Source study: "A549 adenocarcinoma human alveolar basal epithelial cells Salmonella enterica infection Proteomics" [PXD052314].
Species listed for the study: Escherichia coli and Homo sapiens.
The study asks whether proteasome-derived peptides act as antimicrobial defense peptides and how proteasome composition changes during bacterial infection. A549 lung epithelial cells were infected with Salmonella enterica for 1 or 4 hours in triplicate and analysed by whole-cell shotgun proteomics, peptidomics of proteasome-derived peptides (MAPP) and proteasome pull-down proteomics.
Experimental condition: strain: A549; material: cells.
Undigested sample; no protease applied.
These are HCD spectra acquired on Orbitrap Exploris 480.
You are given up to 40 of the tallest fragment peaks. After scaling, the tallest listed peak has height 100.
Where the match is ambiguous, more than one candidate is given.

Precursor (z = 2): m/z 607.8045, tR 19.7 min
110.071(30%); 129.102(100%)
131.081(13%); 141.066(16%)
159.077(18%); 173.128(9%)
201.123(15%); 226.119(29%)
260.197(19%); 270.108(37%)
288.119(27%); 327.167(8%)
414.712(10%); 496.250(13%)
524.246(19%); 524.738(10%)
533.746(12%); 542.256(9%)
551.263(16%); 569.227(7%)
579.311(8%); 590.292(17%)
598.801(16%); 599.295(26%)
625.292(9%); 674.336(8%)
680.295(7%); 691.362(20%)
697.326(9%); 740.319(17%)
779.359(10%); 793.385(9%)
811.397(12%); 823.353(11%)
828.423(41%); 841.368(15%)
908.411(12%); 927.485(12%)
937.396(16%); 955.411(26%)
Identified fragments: 828.423 y7+, 270.108 b3-H2O+, 110.071 H immonium, 288.119 b3+, 599.295 precursor-NH3++, 955.411 b9+, 691.362 y6+, 260.197 y2+, 524.246 b5+, 159.077 b2+, 740.319 b7+, 598.801 precursor-H2O++, 937.396 b9-H2O+, 141.066 b2-H2O+, 841.368 b8+, 496.250 a5+, 131.081 a2+, 533.746 b10-NH3++, 811.397 y7-NH3+, 927.485 y8+, 823.353 b8-H2O+, 414.712 y7++, 625.292 b6+, 542.256 b10++, 674.336 y6-NH3+
Candidates:
- GTEVHTDTNKI (confident, 99%)
Calculated mass: 1213.5939 Da
Mass error: +0.5 ppm
Cleavages seen: 9 of 10
Source protein: Chloride intracellular channel protein 1 (CLIC1, O00299)
Residues: 70-80
Species: Homo sapiens
Observed mass: 1213.594 Da